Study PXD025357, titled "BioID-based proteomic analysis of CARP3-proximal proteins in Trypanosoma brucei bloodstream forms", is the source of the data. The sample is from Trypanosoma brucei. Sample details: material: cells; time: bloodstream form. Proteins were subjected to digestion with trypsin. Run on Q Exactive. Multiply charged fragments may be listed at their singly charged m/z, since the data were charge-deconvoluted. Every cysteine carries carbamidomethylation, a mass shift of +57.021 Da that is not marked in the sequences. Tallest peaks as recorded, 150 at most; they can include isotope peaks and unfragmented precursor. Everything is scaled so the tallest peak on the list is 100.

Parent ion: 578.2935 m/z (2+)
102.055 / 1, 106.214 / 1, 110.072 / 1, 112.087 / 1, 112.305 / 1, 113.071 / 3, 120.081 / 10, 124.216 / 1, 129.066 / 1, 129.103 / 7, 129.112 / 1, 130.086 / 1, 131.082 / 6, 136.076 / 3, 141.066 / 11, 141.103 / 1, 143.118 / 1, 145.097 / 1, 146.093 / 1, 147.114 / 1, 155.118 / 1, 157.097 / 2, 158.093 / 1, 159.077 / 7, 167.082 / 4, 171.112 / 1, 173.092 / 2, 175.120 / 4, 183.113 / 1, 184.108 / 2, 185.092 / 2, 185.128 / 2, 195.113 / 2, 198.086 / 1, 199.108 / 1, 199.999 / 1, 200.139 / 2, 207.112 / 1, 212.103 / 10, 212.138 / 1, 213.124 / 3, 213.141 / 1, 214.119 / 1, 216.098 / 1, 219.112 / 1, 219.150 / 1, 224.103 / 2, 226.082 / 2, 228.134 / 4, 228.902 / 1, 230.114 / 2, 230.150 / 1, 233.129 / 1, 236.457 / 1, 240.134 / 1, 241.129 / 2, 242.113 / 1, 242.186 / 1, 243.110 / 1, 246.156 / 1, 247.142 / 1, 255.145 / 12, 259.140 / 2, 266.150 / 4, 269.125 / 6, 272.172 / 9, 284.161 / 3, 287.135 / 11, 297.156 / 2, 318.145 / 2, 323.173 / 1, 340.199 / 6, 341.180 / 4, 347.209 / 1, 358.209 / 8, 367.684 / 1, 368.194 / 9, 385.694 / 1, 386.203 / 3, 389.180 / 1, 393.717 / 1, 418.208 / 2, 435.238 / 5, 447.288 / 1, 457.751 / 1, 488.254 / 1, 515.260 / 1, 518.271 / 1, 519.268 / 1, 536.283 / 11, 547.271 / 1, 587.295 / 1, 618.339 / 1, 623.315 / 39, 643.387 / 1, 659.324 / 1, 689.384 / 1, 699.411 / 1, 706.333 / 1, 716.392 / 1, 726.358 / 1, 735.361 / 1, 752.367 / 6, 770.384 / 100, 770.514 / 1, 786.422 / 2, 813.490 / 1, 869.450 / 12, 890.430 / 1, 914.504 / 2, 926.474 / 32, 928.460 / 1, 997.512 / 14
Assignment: GTAGVFSTYPR
Est. probability: 99%
Monoisotopic mass: 1154.5720 Da; Share of listed intensity explained: 82%; Cleavages seen: 9 of 10; Neutral mass: 1154.572 Da
Peak assignments: 112.09 R-NH3 immonium, 120.08 F immonium, 129.07 int. AG, 129.10 int. GV-CO, 131.08 a2, 136.08 Y immonium, 141.07 b2-H2O, 145.10 int. TA-CO, 157.10 int. GV, 158.09 y1-NH3, 159.08 b2, 173.09 int. TA, 175.12 y1, 212.10 b3-H2O, 219.15 int. VF-CO, 228.13 int. AGV, 230.11 b3, 247.14 int. VF, 255.15 y2-NH3, 259.14 a4, 269.13 b4-H2O, 272.17 y2, 287.14 b4, 358.21 a5, 368.19 b5-H2O, 385.69 y6²⁺, 386.20 b5, 418.21 y3-NH3, 435.24 y3, 515.26 b6-H2O, 518.27 y4-H2O, 536.28 y4, 623.32 y5, 752.37 y6-H2O, 770.38 y6, 869.45 y7, 926.47 y8, 997.51 y9